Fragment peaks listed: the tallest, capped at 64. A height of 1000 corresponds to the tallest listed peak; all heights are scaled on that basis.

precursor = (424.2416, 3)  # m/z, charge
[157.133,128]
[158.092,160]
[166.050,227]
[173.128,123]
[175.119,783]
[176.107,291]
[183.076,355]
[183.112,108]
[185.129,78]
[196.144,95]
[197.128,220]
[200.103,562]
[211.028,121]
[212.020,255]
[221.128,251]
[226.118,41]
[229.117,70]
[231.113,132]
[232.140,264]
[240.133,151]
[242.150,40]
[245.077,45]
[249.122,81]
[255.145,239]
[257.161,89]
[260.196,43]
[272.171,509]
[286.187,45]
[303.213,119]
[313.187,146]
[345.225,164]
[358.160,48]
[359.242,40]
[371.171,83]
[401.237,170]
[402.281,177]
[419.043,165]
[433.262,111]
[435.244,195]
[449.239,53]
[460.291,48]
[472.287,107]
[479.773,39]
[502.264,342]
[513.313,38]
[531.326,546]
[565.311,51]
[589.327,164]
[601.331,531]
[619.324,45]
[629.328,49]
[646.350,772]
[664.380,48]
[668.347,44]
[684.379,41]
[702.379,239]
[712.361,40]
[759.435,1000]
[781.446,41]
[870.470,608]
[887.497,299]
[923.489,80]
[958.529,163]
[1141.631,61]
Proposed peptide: AQLAQLDEVKR, probability 99%
Mods: none
Precursor error: -0.9 ppm
Backbone bonds with an ion: 9 of 10
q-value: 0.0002
Measured neutral mass: 1269.703 Da
Order not shown by the fragments: A1-Q2
Peak assignments:
157.133  int LA-CO
158.092  y1-NH3
175.119  y1
183.076  b2-NH3
185.129  int LA
200.103  b2
229.117  int LD
242.150  int QL
245.077  int DE
257.161  y4-H2O++
286.187  y2-NH3
303.213  y2
313.187  b3
358.160  int LDE
402.281  y3
435.244  y7-H2O++
479.773  y8++
513.313  y4-H2O
531.326  y4
629.328  y5-NH3
646.350  y5
759.435  y6
870.470  y7-NH3
887.497  y7
958.529  y8

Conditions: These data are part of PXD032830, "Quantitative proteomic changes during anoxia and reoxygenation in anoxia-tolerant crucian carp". Sample details: organism: Carassius carassius. For digestion, trypsin was used. Tandem mass spectra were obtained on Q Exactive.